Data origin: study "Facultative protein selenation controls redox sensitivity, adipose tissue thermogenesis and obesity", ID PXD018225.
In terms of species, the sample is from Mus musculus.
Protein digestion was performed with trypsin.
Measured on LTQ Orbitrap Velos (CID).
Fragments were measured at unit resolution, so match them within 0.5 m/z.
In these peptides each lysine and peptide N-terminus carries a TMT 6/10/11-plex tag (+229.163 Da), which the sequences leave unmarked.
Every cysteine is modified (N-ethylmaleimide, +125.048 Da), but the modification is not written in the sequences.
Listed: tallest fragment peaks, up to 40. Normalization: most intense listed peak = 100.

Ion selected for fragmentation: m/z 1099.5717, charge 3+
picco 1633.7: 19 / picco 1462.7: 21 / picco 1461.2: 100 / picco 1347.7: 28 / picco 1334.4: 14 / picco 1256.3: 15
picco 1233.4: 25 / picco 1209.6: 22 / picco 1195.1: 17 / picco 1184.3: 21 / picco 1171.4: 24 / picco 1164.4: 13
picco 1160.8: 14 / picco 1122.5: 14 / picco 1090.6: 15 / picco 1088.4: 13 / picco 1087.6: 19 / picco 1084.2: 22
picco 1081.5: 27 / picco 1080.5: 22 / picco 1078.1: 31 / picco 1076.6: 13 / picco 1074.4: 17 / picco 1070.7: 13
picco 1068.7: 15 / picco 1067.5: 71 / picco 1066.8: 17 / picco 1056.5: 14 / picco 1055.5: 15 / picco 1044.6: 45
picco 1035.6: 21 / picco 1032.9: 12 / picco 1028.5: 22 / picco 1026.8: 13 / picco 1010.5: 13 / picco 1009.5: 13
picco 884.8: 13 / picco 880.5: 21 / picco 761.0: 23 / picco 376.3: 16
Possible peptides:
  VGSATGCTDFNLIVQNLEAENYNIK - probable
Formula: C139[13C]8H232N34[15N]2O47S | Theoretical neutral mass: 3295.6800 Da | Mass error: +4.0 ppm | Explained intensity: 49% | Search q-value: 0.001 | Protein: OTU domain-containing protein 3 (Otud3, B1AZ99) | Residues: 238-262 | Neutral mass: 3295.693 Da
Assignments: {"376.3": "y1", "761.0": "b12(2+)", "880.5": "y5", "1009.5": "y6", "1035.6": "b17-H2O(2+)", "1044.6": "b17(2+)", "1067.5": "y16-H2O(2+) or y16-NH3(2+)", "1076.6": "y16(2+)", "1080.5": "y7", "1184.3": "y18(2+)", "1209.6": "y8", "1347.7": "b22(2+)", "1461.2": "b24(2+)", "1633.7": "b13"}